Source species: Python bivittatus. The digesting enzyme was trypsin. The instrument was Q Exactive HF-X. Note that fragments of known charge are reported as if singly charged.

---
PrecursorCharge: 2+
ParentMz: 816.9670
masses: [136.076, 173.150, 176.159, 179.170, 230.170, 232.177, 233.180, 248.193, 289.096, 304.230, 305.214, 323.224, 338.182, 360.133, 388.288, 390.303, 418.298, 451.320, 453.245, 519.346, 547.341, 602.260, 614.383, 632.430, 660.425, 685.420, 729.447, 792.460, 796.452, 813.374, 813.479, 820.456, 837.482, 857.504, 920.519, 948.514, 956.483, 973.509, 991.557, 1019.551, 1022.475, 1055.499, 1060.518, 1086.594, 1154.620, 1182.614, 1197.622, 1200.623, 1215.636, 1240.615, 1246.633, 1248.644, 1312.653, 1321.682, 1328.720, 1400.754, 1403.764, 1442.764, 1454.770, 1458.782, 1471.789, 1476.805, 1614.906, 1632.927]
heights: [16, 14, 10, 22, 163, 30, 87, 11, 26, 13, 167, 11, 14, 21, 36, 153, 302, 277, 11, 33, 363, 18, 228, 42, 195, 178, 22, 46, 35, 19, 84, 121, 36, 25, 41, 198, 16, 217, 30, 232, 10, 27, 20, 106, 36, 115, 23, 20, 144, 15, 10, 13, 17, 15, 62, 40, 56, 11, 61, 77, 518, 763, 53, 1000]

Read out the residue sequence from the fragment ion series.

At charge 2+, a precursor m/z of 816.9670 gives a neutral mass of 1631.919 Da.

Reading the y ions from the C-terminus, with water plus a proton (19.018) as the start:
y1 451.320: +432.302 = K(+304.21)
y2 614.383: +163.063 = Y
y3 685.420: +71.037 = A
y4 813.479: +128.059 = Q
y5 973.509: +160.030 = C(+57.02)
y6 1086.594: +113.085 = L/I
y7 1215.636: +129.042 = E
Gap between the last y ion and the whole peptide (MH+): 417.29 = L/I with the terminal +304.21

b ions in order from the N-terminus, measured from a proton (1.007):
b1 418.298: +417.291 = L/I with the terminal +304.21
b2 547.341: +129.043 = E
b3 660.425: +113.084 = L/I
b4 820.456: +160.031 = C(+57.02)
b5 948.514: +128.058 = Q
b6 1019.551: +71.037 = A
b7 1182.614: +163.063 = Y
Delta (MH+ - H2O - last b): 432.30 = K(+304.21)

Matched to [TMTpro]-IEIC[Carbamidomethyl]QAYK[TMTpro], 1631.920 Da calc. The mass differences alone cannot distinguish L from I.

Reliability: almost certain, 99%
What each peak is: Imm-Y at 136.076, internal C[Carbamidomethyl]Q at 289.096, whole tag at 305.214, internal C[Carbamidomethyl]QA at 360.133, a1 at 390.303, b1 at 418.298, y1 at 451.320, a2 at 519.346, b2 at 547.341, y2 at 614.383, a3 at 632.430, b3 at 660.425, y3 at 685.420, a4 at 792.460, y4-NH3 at 796.452, y4 at 813.479, b4 at 820.456, a5 at 920.519, b5 at 948.514, y5-NH3 at 956.483, y5 at 973.509, a6 at 991.557, b6 at 1019.551, y6 at 1086.594, a7 at 1154.620, b7 at 1182.614, y7-H2O at 1197.622, y7 at 1215.636, precursor at 1632.927